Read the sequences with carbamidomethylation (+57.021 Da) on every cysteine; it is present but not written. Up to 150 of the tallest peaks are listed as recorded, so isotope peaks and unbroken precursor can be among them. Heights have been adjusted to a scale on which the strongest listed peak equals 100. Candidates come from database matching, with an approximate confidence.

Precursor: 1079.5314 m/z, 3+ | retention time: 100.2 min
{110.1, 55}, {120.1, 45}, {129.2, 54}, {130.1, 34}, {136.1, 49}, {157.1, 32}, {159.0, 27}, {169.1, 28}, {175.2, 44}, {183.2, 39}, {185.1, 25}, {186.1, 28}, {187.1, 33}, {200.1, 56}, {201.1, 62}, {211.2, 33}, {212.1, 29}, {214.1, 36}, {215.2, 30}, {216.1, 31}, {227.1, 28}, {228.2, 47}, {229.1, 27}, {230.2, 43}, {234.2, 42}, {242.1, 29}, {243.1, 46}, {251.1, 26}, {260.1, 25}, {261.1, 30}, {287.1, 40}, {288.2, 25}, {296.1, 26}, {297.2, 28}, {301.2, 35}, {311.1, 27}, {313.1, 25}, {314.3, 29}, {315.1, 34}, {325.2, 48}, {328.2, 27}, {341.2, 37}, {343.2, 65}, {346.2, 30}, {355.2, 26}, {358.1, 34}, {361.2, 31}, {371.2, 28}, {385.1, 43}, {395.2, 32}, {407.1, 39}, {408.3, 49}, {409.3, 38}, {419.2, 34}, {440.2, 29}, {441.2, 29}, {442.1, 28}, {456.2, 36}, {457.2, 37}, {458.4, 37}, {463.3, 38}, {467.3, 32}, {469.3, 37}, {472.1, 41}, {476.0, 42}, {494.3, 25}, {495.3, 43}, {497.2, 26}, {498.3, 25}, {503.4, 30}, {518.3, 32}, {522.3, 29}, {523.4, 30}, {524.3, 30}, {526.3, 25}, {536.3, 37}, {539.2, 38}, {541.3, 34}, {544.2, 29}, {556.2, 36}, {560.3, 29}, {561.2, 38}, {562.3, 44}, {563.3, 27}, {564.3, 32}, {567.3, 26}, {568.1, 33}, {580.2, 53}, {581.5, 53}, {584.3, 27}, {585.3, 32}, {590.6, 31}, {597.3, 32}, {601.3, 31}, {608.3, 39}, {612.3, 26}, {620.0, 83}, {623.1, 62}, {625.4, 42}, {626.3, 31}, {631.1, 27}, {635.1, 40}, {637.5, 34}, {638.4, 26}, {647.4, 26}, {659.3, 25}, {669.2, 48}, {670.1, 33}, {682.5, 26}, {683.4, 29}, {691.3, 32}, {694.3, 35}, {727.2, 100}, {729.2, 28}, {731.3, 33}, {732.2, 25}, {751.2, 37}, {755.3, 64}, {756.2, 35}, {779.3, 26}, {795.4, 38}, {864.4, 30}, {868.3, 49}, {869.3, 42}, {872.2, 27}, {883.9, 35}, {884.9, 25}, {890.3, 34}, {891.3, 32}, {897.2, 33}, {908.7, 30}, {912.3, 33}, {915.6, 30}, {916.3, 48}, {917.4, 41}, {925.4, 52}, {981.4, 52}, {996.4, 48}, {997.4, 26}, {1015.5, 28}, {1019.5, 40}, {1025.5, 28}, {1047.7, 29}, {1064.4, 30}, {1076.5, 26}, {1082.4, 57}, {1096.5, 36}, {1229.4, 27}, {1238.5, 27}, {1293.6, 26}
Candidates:
1. AAAGSHIM[Oxidation]LGAQNVDLNLSGAFTGETSAEM[Oxidation]LK, probability 90%
Mods: oxidation on M8 and oxidation on M30 | Chemical formula: C136H222N38O49S2 | Theoretical neutral mass: 3235.5489 Da | Mass error: +7.2 ppm | Matched intensity: 17% | Bonds covered: 17 of 31 | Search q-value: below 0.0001
Annotated peaks: 755.3 -> b8 | 1082.4 -> y10 | 110.1 -> immonium H | 925.4 -> b10 | 981.4 -> y9 | 868.3 -> b9 | 996.4 -> b11 | 120.1 -> immonium F | 407.1 -> y3 | 608.3 -> b7 | 795.4 -> y7 | 536.3 -> y4 | 214.1 -> b3 | 694.3 -> y6 | 756.2 -> b8 isotope | 358.1 -> b5 | 242.1 -> y2-H2O | 186.1 -> a3 | 1238.5 -> b13 | 1229.4 -> y11 | 779.3 -> y15(2+) | 997.4 -> b11 isotope | 260.1 -> y2

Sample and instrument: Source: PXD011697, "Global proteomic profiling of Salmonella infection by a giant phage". Sample: Salmonella phage SPN3US. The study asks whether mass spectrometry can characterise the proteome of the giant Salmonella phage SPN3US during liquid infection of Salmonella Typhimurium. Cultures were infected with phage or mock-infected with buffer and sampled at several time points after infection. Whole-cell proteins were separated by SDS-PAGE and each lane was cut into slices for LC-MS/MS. The proteins underwent trypsin digestion. Instrument = Orbitrap Fusion Lumos. Fragment tolerance: 0.5 m/z.